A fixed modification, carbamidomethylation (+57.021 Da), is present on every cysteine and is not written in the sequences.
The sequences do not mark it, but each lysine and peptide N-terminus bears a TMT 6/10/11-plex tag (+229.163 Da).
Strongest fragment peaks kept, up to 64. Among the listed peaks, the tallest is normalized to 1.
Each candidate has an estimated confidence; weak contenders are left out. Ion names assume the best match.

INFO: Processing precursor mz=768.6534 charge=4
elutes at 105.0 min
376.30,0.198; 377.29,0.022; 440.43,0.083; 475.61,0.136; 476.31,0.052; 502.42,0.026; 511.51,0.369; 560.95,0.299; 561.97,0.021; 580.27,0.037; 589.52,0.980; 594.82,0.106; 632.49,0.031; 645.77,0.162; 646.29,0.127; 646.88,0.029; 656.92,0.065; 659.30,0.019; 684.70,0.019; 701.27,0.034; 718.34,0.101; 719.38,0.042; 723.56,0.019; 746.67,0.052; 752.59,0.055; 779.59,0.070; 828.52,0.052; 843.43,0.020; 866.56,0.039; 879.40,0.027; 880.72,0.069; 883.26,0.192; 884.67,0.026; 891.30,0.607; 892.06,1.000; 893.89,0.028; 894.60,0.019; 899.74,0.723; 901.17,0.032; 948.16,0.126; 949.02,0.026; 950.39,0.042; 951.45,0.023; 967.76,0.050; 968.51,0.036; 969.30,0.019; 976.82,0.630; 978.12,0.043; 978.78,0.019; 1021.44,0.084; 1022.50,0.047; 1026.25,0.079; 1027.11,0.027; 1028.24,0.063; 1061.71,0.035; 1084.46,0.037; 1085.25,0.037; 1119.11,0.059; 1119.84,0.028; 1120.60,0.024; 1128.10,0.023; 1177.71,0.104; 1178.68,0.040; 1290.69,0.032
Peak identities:
376.30 y1
475.61 y2
589.52 y3
718.34 y4
891.30 y14++
948.16 y15++
976.82 y16++
1026.25 y17++
1061.71 y18++
879.40 b7
440.43 b7++
1021.44 b9
511.51 b9++
560.95 b10++
1290.69 b12
646.29 b12++
1028.24 b19++
1128.10 b21++
1177.71 b11 or b22++
377.29 y1 isotope
719.38 y4 isotope
1022.50 b9 isotope
Shortlist:
* GLTTGYGAAVGLPSADNEELSVENVK with a sodium ion in place of a proton (+21.982 Da) (unlocalised) | 40%
Observed mass: 3070.584 Da

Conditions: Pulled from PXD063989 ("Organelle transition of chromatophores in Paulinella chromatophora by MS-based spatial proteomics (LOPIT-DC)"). The sample derives from Paulinella chromatophora. The peptides result from digestion with trypsin. Instrument and fragmentation method: Orbitrap Fusion Lumos, CID. MS2 resolution: low (0.5 m/z tolerance).